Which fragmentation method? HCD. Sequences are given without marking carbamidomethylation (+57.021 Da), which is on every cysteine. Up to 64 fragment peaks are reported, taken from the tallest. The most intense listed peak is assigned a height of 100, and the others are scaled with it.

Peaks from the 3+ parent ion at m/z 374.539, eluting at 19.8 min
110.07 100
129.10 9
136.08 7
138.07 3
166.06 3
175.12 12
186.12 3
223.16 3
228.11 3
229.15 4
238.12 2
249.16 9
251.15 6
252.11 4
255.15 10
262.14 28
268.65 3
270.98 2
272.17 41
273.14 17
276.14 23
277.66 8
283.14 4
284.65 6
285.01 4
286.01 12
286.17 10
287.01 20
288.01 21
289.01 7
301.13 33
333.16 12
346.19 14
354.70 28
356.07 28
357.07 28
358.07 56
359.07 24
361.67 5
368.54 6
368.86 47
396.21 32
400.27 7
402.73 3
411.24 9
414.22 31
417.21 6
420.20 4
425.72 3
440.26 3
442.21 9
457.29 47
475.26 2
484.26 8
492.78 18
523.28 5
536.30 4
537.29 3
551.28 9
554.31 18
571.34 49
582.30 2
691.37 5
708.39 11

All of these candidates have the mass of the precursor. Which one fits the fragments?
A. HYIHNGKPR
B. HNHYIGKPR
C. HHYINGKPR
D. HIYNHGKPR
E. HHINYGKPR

A

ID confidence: 99%
Peak labels: 110.07 imm(H), 136.08 imm(Y), 175.12 y1+, 186.12 internal GK, 223.16 internal IH-CO, 229.15 y4++, 251.15 internal IH, 252.11 internal HN, 255.15 y2-NH3+, 272.17 y2+, 273.14 a2+, 276.14 b4++, 277.66 y5-NH3++, 286.17 y5++, 301.13 b2+, 333.16 b5++, 346.19 y6-NH3++, 354.70 y6++, 361.67 b6++, 368.54 precursor-H2O+++, 368.86 precursor-NH3+++, 396.21 b3-H2O+, 400.27 y3+, 402.73 y7-NH3++, 411.24 y7++, 414.22 b3+, 417.21 b7-NH3++, 425.72 b7++, 440.26 y4-NH3+, 457.29 y4+, 484.26 y8-NH3++, 492.78 y8++, 523.28 a4+, 551.28 b4+, 554.31 y5-NH3+, 571.34 y5+, 691.37 y6-NH3+, 708.39 y6+